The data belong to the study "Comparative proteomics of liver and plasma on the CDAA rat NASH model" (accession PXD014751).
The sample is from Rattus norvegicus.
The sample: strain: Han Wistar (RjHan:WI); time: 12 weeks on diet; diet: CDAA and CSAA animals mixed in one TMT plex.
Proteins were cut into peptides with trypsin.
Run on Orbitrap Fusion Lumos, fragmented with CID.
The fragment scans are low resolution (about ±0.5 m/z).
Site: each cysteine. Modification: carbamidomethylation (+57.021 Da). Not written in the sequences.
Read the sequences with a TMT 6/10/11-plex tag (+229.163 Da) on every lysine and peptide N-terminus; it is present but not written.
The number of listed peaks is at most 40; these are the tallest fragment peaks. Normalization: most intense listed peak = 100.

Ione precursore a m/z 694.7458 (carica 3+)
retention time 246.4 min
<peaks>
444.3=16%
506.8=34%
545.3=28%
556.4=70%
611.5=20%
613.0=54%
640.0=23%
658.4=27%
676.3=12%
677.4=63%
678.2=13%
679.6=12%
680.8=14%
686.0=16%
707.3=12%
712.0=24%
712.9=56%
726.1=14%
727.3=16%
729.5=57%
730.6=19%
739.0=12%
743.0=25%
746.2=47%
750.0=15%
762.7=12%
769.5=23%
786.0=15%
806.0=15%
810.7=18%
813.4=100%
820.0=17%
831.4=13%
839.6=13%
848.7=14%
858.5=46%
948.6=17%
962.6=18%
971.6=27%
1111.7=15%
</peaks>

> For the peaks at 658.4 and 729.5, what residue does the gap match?
Difference 71.1, in line with alanine (A) (residue mass 71.0).

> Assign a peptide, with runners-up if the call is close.
ERPVVMAVLEALTGVLR
Certainty: 0.99
Other possibilities: none found

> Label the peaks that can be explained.
y4 at 444.3, b7 2+ at 506.8, y5 at 545.3, b8 2+ at 556.4, b9 2+ at 613.0, y6 at 658.4, b10 2+ at 677.4, b11 2+ at 712.9, y7 at 729.5, y7 isotope at 730.6, b12 2+ at 769.5, b13 2+ at 820.0, b14-H2O 2+ at 839.6, b14 2+ at 848.7, y8 at 858.5, y9 at 971.6, b8 at 1111.7

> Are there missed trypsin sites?
It has none.

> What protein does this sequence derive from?
Importin 4 (Predicted), isoform CRA_b (Ipo4, A6KH24), residues 765 to 781 (not unique: other genes encoding it, 1).

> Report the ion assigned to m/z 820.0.
It is b13 2+ at m/z 820.0: the first 13 residues (ERPVVMAVLEALT), charge 2+.